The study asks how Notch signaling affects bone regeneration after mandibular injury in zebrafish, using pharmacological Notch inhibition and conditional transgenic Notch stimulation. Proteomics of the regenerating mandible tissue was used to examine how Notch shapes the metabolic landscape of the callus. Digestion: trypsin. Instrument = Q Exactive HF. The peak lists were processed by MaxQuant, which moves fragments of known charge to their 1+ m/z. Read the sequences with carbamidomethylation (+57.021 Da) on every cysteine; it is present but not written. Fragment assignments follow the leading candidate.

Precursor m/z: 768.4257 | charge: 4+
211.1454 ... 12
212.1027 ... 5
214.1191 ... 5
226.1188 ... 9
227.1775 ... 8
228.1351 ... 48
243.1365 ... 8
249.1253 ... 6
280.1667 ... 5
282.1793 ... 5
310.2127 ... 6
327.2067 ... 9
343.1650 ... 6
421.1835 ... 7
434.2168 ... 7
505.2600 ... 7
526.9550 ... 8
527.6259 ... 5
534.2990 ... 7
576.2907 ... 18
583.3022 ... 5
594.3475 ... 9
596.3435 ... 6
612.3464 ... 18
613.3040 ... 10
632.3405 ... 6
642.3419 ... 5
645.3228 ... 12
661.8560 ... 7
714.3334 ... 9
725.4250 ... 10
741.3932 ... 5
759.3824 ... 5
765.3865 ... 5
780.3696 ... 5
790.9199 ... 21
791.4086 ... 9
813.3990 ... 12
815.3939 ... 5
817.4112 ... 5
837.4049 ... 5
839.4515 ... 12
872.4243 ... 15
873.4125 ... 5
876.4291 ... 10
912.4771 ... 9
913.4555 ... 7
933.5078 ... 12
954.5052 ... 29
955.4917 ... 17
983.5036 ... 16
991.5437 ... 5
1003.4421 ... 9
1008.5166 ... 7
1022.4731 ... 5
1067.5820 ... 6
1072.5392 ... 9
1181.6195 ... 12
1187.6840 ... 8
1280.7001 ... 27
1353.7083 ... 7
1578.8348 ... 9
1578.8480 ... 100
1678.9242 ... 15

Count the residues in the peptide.
It contains 29 residues.

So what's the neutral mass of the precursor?
3069.674 Da [(m/z − 1.00728) × 4].

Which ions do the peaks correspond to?
421.18 = y4, 714.33 = y7, 813.40 = y8, 912.48 = y9, 983.50 = y10, 1353.71 = y14, 741.39 = y15++, 1578.85 = y16, 526.96 = y16+++, 839.45 = y17++, 612.35 = b5, 725.43 = b6, 954.51 = b8, 1067.58 = b9, 534.30 = b9++, 1181.62 = b10, 1280.70 = b11, 594.35 = b5-H2O, 632.34 = b11-NH3++, 214.12 = internal-NV, 226.12 = internal-PQ, 228.14 = internal-QV, 310.21 = internal-LVP

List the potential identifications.
RDQVILDNINVLVPQGSLLAVVGHVGCGK [99%]

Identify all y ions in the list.
y4, y7, y8, y9, y10, y14, y15, y16 and y17.

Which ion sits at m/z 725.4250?
Ion b6 is the peak at m/z 725.4250: the first 6 residues (RDQVIL), charge 1+.